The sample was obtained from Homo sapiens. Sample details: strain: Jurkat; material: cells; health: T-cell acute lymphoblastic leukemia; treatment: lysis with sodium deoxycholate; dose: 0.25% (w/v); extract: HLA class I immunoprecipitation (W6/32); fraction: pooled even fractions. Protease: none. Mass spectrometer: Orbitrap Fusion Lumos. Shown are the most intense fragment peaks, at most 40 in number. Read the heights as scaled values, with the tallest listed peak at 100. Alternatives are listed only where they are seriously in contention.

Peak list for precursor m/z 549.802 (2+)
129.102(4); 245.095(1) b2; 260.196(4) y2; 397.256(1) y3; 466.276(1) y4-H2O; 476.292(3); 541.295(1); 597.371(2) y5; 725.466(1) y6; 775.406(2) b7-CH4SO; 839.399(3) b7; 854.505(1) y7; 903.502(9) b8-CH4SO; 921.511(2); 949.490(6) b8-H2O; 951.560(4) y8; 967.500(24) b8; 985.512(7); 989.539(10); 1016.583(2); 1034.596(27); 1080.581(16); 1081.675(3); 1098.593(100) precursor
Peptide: M[Oxidation]PEKLSHKL 99%
Mods: oxidation on M1
Calculated monoisotopic mass: 1097.5903 Da
Share of listed intensity explained: 69%
Bond coverage: 7 of 8
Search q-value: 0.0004
Protein match: Small ribosomal subunit protein uS7m (MRPS7, Q9Y2R9)
Residues: 201-209
Species: Homo sapiens
Observed mass: 1097.589 Da
Stretches of unproven order: L5-S6